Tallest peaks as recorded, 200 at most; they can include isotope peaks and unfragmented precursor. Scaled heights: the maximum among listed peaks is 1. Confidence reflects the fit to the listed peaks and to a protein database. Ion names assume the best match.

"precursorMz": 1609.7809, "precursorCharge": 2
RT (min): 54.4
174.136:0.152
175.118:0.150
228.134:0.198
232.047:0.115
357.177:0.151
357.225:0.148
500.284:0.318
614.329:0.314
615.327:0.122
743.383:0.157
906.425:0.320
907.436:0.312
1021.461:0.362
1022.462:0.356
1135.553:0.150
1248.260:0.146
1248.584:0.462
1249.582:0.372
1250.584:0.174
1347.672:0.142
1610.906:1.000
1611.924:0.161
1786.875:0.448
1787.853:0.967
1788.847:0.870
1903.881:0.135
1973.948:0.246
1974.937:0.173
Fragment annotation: 175.118 y1 +R, 500.284 y4 +PVE, 614.329 y5 +N, 906.425 y7 +YE, 1021.461 y8 +D, 1248.584 y10 +NI, 1347.672 y11 +V, 1786.875 y15, 228.134 b2 +VQ, 743.383 b7, 357.177 int. QLD, 615.327 y5 isotope, 907.436 y7 isotope, 1022.462 y8 isotope, 1249.582 y10 isotope, 1250.584 y10 2nd isotope
Interpretation: VQLDSVTFNELADPNDLVNIDYENPVER [fairly confident, 90%]
Mods: none | Formula: C140H216N36O51 | Theoretical neutral mass: 3217.5415 Da | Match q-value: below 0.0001 | Protein match: Translation initiation factor eIF2B subunit delta (GCD2, P12754) | Taxon: Saccharomyces cerevisiae | Neutral mass: 3217.547 Da | Residues the ladder does not order: V1-Q2, L3-T7, F8-D13, P14-L17, N19-I20, Y22-E23, P25-E27

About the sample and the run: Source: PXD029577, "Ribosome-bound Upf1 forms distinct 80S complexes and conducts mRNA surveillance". The sample originates from Saccharomyces cerevisiae. Sample conditions: method: Orbitrap Fusion Lumos, C-terminal FLAG tag dataset. The peptides result from digestion with trypsin.